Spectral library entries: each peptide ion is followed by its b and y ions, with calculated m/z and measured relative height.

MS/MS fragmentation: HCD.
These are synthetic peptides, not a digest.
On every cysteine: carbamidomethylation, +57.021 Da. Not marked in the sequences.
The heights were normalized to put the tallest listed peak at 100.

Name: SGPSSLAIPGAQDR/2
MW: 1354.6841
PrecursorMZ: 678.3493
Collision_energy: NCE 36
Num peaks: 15
175.119 14 y1
242.114 5 b3
290.146 1 y2
329.146 3 b4
416.178 2 b5
418.204 2 y3
529.262 2 b6
546.263 6 y5
600.299 4 b7
643.316 100 y6
756.400 22 y7
827.437 43 y8
940.521 17 y9
1027.553 13 y10
1114.585 7 y11

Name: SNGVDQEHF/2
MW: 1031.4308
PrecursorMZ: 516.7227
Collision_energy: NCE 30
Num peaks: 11
166.086 8 y1
202.082 34 b2
259.104 24 b3
303.145 28 y2
358.172 3 b4
416.185 2 y7²⁺
432.188 11 y3
560.246 11 y4
675.273 100 y5
774.342 13 y6
831.363 61 y7

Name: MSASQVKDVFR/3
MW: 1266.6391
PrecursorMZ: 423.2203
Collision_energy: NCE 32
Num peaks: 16
175.119 23 y1
219.080 8 b2
322.187 14 y2
332.692 5 y5²⁺
382.227 6 y6²⁺
421.256 53 y3
446.256 7 y7²⁺
489.772 66 y8²⁺
525.291 33 y9²⁺
536.283 67 y4
547.271 1 b10²⁺
568.807 76 y10²⁺
664.378 100 y5
763.446 72 y6
891.505 16 y7
978.537 24 y8

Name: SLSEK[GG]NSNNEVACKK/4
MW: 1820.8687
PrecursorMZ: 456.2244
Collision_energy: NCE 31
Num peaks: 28
147.113 11 y1
201.123 63 b2
253.641 3 y4²⁺
275.208 14 y2
288.155 4 b3
303.176 11 y5²⁺
367.697 4 y6²⁺
424.718 15 y7²⁺
435.238 20 y3
469.233 9 y11³⁺
481.740 15 y8²⁺
506.276 100 y4
512.247 4 y12³⁺
525.256 34 y9²⁺
541.258 40 y13³⁺
578.953 4 y14³⁺
582.277 38 y10²⁺
605.344 81 y5
694.326 3 b12²⁺
703.346 38 y11²⁺
734.387 24 y6
773.379 4 b6
774.341 10 b13²⁺
811.384 4 y13²⁺
848.429 17 y7
962.472 3 y8
1049.504 5 y9
1163.547 3 y10

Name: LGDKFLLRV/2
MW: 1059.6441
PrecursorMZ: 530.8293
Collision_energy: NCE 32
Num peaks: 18
118.086 2 y1
171.113 9 b2
274.187 9 y2
286.140 8 b3
387.271 16 y3
388.263 20 y6²⁺
414.235 8 b4
445.777 16 y7²⁺
472.290 15 b8²⁺
474.287 52 y8²⁺
500.355 48 y4
561.303 13 b5
647.424 100 y5
674.387 6 b6
775.519 19 y6
787.471 4 b7
890.546 13 y7
947.567 26 y8

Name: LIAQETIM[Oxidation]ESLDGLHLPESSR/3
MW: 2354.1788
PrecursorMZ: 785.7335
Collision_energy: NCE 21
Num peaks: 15
227.175 50 b2
298.213 11 b3
426.271 11 b4
498.267 11 y9²⁺
555.314 11 b5
575.278 11 y5
655.839 6 y12²⁺
656.361 11 b6
720.360 11 y13²⁺
793.878 28 y14²⁺
850.420 17 y15²⁺
900.943 39 y16²⁺
965.465 44 y17²⁺
1029.494 28 y18²⁺
1065.013 100 y19²⁺

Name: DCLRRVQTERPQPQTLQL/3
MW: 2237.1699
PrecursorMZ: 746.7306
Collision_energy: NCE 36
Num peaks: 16
132.102 100 y1
260.160 100 y2
276.065 50 b2
351.179 50 b5²⁺
400.713 12 b6²⁺
464.743 12 b7²⁺
545.250 25 b4
579.788 63 b9²⁺
657.838 50 b10²⁺
699.404 38 y6
706.365 50 b11²⁺
770.394 38 b12²⁺
818.920 25 b13²⁺
882.950 38 b14²⁺
933.474 50 b15²⁺
990.016 38 b16²⁺

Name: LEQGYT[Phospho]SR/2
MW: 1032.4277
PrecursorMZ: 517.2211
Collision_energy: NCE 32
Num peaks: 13
175.119 13 y1
243.134 100 b2
262.151 67 y2
303.618 3 y4²⁺
332.129 4 y5²⁺
371.193 10 b3
396.158 13 y6²⁺
428.214 3 b4
443.165 17 y3
606.228 6 y4
663.250 76 y5
791.308 3 y6
920.351 14 y7